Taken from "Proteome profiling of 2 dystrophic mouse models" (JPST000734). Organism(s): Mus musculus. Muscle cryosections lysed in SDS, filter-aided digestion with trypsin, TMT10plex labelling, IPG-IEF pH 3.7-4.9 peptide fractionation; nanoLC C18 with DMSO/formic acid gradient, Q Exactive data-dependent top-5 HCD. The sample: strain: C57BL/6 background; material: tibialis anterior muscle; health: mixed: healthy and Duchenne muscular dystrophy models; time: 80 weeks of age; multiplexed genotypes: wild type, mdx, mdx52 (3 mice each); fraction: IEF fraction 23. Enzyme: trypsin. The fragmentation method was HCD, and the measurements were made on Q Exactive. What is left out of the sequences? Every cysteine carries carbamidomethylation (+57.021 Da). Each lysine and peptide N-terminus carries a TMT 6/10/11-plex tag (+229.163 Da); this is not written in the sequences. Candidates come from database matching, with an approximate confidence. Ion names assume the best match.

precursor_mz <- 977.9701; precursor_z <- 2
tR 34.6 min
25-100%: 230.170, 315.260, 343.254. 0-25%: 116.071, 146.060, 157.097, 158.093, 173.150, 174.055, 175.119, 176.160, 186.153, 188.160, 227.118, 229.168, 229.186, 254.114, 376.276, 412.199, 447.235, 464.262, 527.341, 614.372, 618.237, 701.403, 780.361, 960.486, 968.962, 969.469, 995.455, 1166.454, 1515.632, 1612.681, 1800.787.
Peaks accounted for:
230.17 whole tag
315.26 a1
343.25 b1
464.26 y3
175.12 y1
447.24 y3-NH3
995.46 y9
1612.68 y16
960.49 b8
158.09 y1-NH3
780.36 y7
969.47 precursor-H2O^2+ isotope
968.96 precursor-H2O^2+
527.34 b3
1515.63 y15
701.40 b5
614.37 b4
Ranking:
  LPSSSSGDQSGSGDW[Trp->Kynurenin]VR (prob. 0.90)
PTMs: oxidation to kynurenine on W15
Precursor error: +1.3 ppm
Matched intensity: 84%
Neutral mass: 1953.926 Da
Order taken from the database: S6-D8, Q9-S10, G11-D14, W15-V16